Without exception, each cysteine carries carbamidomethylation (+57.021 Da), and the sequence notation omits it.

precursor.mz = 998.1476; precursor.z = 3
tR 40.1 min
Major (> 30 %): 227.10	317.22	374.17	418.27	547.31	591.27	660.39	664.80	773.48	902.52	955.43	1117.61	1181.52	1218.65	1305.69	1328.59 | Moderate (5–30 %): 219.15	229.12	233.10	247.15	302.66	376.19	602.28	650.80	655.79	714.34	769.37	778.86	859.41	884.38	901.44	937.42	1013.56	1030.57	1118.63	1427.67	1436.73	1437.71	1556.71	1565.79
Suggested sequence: MTASIHQDAPEFVEMSTSQEILETGIK - 0.99
Modified residues: none; Chemical formula: C128H206N32O46S2; Monoisotopic mass: 2991.4205 Da; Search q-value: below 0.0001; Protein's organism: Echinococcus multilocularis; Precursor neutral mass: 2991.421 Da; Stretches of unproven order: M1-T2, A3-Q7, D8-A9, P10-E11, G25-K27
Annotation:
- y3, 317.22
- y4, 418.27
- y5, 547.31
- y6, 660.39
- y7, 773.48
- y8, 902.52
- y9, 1030.57
- y10, 1117.61
- y11, 1218.65
- y12, 1305.69
- y13, 1436.73
- y14, 1565.79
- b2, 233.10
- b7, 769.37
- b9, 955.43
- b11, 1181.52
- b11^2, 591.27
- b12, 1328.59
- b12^2, 664.80
- b13, 1427.67
- b13^2, 714.34
- b14, 1556.71
- b14^2, 778.86
- y9-17, 1013.56
- b9-18, 937.42
- b12-18^2, 655.79
- internal-FV-28, 219.15
- internal-PE, 227.10
- internal-VE, 229.12
- internal-FV, 247.15
- internal-PEF, 374.17
- internal-EFV, 376.19
- internal-PEFVE, 602.28

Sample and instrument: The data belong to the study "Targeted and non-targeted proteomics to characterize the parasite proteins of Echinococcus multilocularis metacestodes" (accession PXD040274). Taxon: Echinococcus multilocularis. Sample conditions: material: metacestode vesicle tissue; method: nanoLC C18, Q Exactive, data-dependent label-free. Proteolytic enzyme: trypsin. Fragmented by HCD.